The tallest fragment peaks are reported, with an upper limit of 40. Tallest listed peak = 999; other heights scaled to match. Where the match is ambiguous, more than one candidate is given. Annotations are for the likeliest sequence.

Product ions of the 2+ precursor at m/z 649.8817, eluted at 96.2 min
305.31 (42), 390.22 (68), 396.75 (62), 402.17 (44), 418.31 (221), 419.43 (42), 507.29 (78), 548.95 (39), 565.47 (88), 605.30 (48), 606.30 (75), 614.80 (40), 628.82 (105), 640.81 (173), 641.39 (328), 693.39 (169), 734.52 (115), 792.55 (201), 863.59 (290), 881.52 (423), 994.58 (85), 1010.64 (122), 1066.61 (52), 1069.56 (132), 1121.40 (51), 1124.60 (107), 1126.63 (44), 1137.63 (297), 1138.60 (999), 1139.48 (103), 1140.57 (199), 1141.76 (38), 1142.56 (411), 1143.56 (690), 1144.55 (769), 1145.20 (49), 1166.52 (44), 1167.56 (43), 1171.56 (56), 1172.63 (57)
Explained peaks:
390.22  a1
418.31  b1
419.43  b1 13C
507.29  y4
565.47  b2
606.30  y5
640.81  precursor-H2O++
693.39  b3
734.52  y6
792.55  b4
863.59  b5
881.52  y7
1010.64  b6
1124.60  b7
Suggested sequence: (tmtpro)-LFQVAFNR
Conf.: 0.99
Elemental formula: C55[13C]7H96N14[15N]2O14
Calculated mass: 1297.7467 Da
Error: +1.6 ppm
Backbone bonds with an ion: 7 of 7
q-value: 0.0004
Source protein: Cytoplasmic dynein 1 heavy chain 1 (Dync1h1, Q9JHU4)
Measured neutral mass: 1297.749 Da
Specificity: one end was not made by the enzyme

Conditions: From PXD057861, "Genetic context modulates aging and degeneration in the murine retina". The sample was taken from Mus musculus. Sample details: material: retina; mixed conditions: nine mouse strains at 4, 12 and 18 months, both sexes, plus pooled carrier channel. Proteolysis: trypsin. Peptides were fragmented with CID and the spectra were recorded on Orbitrap Eclipse. Fragments were measured at unit resolution, so match them within 0.5 m/z.